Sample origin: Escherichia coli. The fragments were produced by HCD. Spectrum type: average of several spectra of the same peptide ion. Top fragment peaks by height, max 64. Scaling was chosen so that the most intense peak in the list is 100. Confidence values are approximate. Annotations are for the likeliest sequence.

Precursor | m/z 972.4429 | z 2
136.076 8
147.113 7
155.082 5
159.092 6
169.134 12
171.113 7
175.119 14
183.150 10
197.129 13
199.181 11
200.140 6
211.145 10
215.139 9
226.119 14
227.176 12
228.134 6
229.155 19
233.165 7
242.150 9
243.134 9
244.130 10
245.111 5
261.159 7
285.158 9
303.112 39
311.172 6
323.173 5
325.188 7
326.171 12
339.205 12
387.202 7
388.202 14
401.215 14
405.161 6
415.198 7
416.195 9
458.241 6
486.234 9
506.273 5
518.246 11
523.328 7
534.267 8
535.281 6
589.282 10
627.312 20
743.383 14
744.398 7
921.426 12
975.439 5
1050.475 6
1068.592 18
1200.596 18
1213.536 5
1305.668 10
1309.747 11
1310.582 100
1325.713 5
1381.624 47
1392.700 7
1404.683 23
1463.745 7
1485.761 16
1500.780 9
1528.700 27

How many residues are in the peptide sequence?
15 residues.

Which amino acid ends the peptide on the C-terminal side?
It is arginine (R).

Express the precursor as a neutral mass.
1942.871 Da, i.e. (m/z − 1.00728) × 2.

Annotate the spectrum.
imm. Y 136.076; imm. W 159.092; y1 175.119; int. GNL 285.158; b3 303.112; a4 388.202; b4 416.195; y6 921.426; y7 1050.475; y8 1213.536; y9 1310.582; y10 1381.624; y11 1528.700

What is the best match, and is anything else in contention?
* MGNLFAPYEYFYSWR | 0.99

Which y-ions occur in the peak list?
y1, y6, y7, y8, y9, y10 and y11.

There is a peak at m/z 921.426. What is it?
m/z 921.426: y6, the last 6 residues (YFYSWR), charge 1+.